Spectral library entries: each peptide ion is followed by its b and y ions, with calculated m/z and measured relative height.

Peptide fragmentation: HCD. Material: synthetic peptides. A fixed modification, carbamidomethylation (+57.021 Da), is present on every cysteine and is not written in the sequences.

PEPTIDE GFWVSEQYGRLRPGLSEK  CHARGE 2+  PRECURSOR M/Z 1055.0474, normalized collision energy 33
363.187  20 y3
391.176  93 b3
490.245  20 b4
630.346  100 y6
702.391  67 y12^2
740.378  53 b12^2
766.913  13 y13^2
786.447  13 y7
810.429  13 y14^2
859.963  20 y15^2
899.531  33 y8
917.473  20 b16^2
953.003  27 y16^2
981.995  100 b17^2
1210.564  20 b10
1275.717  13 y11
1479.749  20 b12

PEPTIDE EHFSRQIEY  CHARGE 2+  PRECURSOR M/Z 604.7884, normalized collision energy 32
182.081  16 y1
267.109  60 b2
311.124  2 y2
329.159  2 b5^2
393.188  15 b6^2
414.177  14 b3
449.730  18 b7^2
514.251  12 b8^2
540.267  24 y8^2
657.310  5 b5
708.367  6 y5
785.369  10 b6
795.400  43 y6
898.453  9 b7
942.468  100 y7
1027.496  6 b8
1079.527  1 y8

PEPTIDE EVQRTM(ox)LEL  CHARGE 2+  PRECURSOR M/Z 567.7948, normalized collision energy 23
132.102  33 y1
229.118  23 b2
261.145  27 y2
357.177  5 b3
374.229  16 y3
381.184  10 b6^2
437.726  26 b7^2
453.739  5 y7^2
502.247  100 b8^2
513.278  9 b4
521.264  3 y4
614.326  8 b5
622.312  5 y5
761.361  33 b6
778.413  19 y6
874.445  66 b7
906.471  46 y7
1003.488  39 b8

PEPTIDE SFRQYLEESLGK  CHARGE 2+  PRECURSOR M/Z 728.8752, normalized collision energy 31
147.113  28 y1
204.134  100 y2
235.108  3 b2
317.218  27 y3
391.209  11 b3
398.211  2 b6^2
404.250  32 y4
462.732  6 b7^2
519.267  5 b4
527.254  9 b8^2
533.293  16 y5
570.770  7 b9^2
611.825  2 y10^2
662.336  11 y6
682.331  12 b5
685.359  2 y11^2
775.420  6 y7
795.415  26 b6
924.457  36 b7
938.483  4 y8
1053.500  37 b8
1066.542  4 y9
1140.532  44 b9
1253.616  36 b10
1310.638  21 b11

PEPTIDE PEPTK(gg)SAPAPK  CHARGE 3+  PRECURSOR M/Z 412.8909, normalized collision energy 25
147.113  3 y1
206.631  14 y4^2
227.103  34 b2
242.150  1 y5^2
244.166  60 y2
315.203  7 y3
324.155  2 b3
334.174  7 b5^2
377.690  6 b6^2
406.735  4 y7^2
412.255  100 y4
413.209  7 b7^2
425.203  10 b4
457.259  2 y8^2
483.293  12 y5
505.785  20 y9^2
570.325  30 y6
667.341  5 b5
754.373  4 b6
825.410  4 b7